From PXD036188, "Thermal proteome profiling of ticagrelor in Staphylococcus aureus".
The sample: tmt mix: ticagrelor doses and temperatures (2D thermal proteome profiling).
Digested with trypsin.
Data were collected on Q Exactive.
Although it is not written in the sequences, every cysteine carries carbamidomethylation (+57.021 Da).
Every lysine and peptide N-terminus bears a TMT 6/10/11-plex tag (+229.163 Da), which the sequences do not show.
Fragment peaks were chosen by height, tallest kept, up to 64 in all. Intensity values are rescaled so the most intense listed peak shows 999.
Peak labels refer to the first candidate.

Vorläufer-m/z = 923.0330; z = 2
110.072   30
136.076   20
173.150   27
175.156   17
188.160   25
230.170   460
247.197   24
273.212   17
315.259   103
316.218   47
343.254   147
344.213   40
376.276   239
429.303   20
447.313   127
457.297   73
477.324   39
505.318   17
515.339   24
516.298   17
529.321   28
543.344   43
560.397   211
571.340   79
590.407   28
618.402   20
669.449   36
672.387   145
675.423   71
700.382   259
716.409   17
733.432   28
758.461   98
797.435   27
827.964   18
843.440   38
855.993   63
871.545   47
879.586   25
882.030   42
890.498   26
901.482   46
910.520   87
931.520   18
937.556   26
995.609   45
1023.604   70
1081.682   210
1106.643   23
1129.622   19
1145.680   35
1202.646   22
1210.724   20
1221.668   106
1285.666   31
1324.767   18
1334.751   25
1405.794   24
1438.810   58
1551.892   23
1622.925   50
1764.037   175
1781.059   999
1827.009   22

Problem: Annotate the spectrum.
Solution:
cleaved tag: 230.170
b4+: 700.382
y1+: 376.276
y3+: 560.397
y8-CH4SO+: 1081.682
b1+: 343.254
a4+: 672.387
y2+: 447.313
b9-CH4SO+: 1221.668
a1+: 315.259
y5-CH4SO+: 758.461
b6+: 910.520
b3+: 571.340
b2+: 457.297
y4+: 675.423
b7+: 1023.604
y11-CH4SO+: 1438.810
y6-CH4SO+: 871.545
a7+: 995.609
a3+: 543.344
y8+: 1145.680
b9+: 1285.666
b5+: 797.435
b10-CH4SO+: 1334.751
b11-CH4SO+: 1405.794
b8-CH4SO+: 1106.643
a2+: 429.303
y9-CH4SO+: 1210.724
y10-CH4SO+: 1324.767
y7-NH3++: 516.298

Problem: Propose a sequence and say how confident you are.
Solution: INNEPLLM(+15.99)DIAK
Posterior probability: 99%